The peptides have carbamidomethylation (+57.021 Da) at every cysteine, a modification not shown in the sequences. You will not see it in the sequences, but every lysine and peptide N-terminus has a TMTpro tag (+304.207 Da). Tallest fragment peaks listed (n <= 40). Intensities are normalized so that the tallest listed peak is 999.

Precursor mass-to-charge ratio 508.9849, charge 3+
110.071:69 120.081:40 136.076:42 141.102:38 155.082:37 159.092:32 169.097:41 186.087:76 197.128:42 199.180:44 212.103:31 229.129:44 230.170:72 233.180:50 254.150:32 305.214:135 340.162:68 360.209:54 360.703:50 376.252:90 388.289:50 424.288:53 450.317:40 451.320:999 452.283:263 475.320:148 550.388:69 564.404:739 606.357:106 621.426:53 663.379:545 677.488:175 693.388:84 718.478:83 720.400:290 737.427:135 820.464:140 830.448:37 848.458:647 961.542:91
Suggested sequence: FGPGGQLLK (0.99)
Calculated monoisotopic mass: 1523.9321 Da
Mass error: +0.5 ppm
Explained intensity: 77%
Bond coverage: 7 of 8
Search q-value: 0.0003
Order not shown by the fragments: G2-P3
Fragment ions: 120.081 immonium F, 155.082 int. GP, 186.087 int. GQ, 212.103 int. GPG, 305.214 intact tag, 340.162 int. PGGQ, 424.288 a1, 451.320 y1, 452.283 b1, 564.404 y2, 606.357 b3, 663.379 b4, 677.488 y3, 720.400 b5, 820.464 a6, 830.448 b6-H2O, 848.458 b6, 961.542 b7

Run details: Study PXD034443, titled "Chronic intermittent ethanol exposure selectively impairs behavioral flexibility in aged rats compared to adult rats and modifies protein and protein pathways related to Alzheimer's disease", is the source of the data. Taxon: Rattus norvegicus. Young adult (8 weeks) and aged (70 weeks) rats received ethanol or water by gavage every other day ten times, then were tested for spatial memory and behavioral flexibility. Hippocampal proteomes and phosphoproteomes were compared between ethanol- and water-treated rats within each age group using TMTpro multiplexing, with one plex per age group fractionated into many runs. Digest: trypsin. The spectra were recorded on Q Exactive HF.